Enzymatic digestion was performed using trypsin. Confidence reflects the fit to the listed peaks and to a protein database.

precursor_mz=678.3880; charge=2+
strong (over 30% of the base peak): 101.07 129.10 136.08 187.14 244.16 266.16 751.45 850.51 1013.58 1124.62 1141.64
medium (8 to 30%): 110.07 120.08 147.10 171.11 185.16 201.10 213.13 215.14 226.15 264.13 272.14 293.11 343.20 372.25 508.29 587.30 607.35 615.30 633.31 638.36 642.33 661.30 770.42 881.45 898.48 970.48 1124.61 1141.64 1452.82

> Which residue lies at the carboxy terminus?
Residue: lysine (K).

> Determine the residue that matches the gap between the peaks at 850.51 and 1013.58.
The separation is 163.07, consistent with tyrosine (Y) at residue mass 163.06.

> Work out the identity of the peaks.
{"638.36": "y5", "751.45": "y6 +L", "850.51": "y7 +V", "1013.58": "y8 +Y", "1141.64": "y9 +Q", "215.14": "b2 +TI", "343.20": "b3 +Q", "129.10": "y1-H2O", "1124.61": "y9-NH3", "187.14": "a2", "266.16": "int. HK", "101.07": "Q immonium", "110.07": "H immonium", "136.08": "Y immonium"}

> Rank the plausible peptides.
TIQYVLEHKPK, probability 99%

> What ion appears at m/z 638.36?
m/z 638.36 is y5: the last 5 residues (EHKPK), charge 1+.